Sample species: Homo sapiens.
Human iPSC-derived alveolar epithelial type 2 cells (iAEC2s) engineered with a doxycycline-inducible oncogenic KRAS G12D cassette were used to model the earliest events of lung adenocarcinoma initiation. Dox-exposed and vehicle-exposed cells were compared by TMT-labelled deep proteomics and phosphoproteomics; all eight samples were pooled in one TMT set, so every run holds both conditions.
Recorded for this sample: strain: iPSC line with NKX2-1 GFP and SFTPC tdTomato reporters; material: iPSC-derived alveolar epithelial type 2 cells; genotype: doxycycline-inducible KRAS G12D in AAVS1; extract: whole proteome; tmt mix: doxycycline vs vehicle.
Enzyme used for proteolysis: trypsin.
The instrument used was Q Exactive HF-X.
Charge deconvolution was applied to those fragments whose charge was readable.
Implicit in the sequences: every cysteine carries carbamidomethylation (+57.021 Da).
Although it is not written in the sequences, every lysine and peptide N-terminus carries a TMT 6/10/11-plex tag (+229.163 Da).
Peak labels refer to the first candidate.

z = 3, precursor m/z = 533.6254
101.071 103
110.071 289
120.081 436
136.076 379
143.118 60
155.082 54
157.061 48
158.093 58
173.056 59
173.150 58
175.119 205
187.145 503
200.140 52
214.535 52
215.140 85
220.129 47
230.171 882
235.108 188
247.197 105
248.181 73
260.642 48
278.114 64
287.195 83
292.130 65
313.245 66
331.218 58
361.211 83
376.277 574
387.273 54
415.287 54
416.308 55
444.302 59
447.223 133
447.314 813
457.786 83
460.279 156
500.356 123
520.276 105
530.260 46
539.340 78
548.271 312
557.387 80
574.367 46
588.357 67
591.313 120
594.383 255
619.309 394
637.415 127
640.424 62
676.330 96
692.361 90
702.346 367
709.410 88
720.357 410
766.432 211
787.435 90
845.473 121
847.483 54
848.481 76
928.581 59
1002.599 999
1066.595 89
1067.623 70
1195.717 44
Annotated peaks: 376.277 [y1 +K], 447.314 [y2 +A], 594.383 [y3 +F], 709.410 [y4 +N[Deamidated]], 766.432 [y5 +G], 287.195 [b1 +G], 447.223 [b2 +C], 548.271 [b3 +T], 619.309 [b4 +A], 720.357 [b5 +T], 530.260 [b3-18], 702.346 [b5-18], 520.276 [a3], 591.313 [a4], 692.361 [a5], 120.081 [immonium F], 230.171 [tag ion]
Top hit: GCTATLGN[Deamidated]FAK
Probability correct: 0.99
Lower-ranked matches: none close
Modified residues: deamidation on N8
Formula: C64[13C]8H117N15[15N]2O21S
Calculated mass: 1597.8540 Da
Share of listed intensity explained: 49%
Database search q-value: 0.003
Protein match: Small ribosomal subunit protein uS5 (RPS2, P15880)
Species: Homo sapiens
Measured neutral mass: 1597.854 Da
Order not fixed by the main ion series: none